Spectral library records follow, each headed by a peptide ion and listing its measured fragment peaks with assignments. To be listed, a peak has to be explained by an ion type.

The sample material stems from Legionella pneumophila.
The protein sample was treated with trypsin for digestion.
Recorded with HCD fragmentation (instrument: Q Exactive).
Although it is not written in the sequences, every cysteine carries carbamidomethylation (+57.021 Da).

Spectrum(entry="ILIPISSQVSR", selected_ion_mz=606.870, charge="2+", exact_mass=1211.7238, masses=[101.0714, 175.1190, 183.1492, 199.1805, 200.1393, 211.1441, 227.1753, 228.1343, 262.1509, 298.1758, 324.2279, 340.2590, 361.2191, 437.2431, 493.7854, 576.3098, 663.3422, 776.4268, 855.4684, 856.4537, 873.4790, 986.5630], heights=[0.01, 0.03, 0.15, 0.30, 0.07, 0.09, 0.62, 0.04, 0.02, 0.01, 0.01, 0.03, 0.01, 0.16, 0.01, 0.03, 0.24, 0.08, 0.02, 0.03, 1.00, 0.22], assignment=["Imm-Q", "y1", "internal IP-CO", "a2", "internal QV-CO", "internal IP", "b2", "internal QV", "y2", "internal PIS", "internal LIP", "b3", "y3", "y8++", "y9++", "y5", "y6", "y7", "y8-H2O", "y8-NH3", "y8", "y9"])
Chance of being right: 0.99

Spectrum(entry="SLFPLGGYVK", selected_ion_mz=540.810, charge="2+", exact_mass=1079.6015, masses=[120.0811, 129.1024, 130.0865, 136.0758, 143.1179, 147.1130, 171.1128, 173.1286, 183.1492, 201.1235, 211.1443, 229.1548, 245.1285, 278.1133, 367.2157, 488.2510, 523.2873, 587.3193, 636.3720, 733.4249, 880.4930], heights=[1.00, 0.09, 0.05, 0.10, 0.04, 0.06, 0.11, 0.42, 0.06, 0.33, 0.04, 0.03, 0.03, 0.03, 0.10, 0.06, 0.14, 0.07, 0.11, 0.44, 0.12], assignment=["Imm-F", "y1-H2O", "y1-NH3", "Imm-Y", "internal LG-CO", "y1", "internal LG", "a2", "internal PL-CO", "b2", "internal PL", "y2-NH3", "internal FP", "internal GGY", "y7++", "internal PLGGY", "y5", "internal PLGGYV", "y6", "y7", "y8"])
Chance of being right: 0.99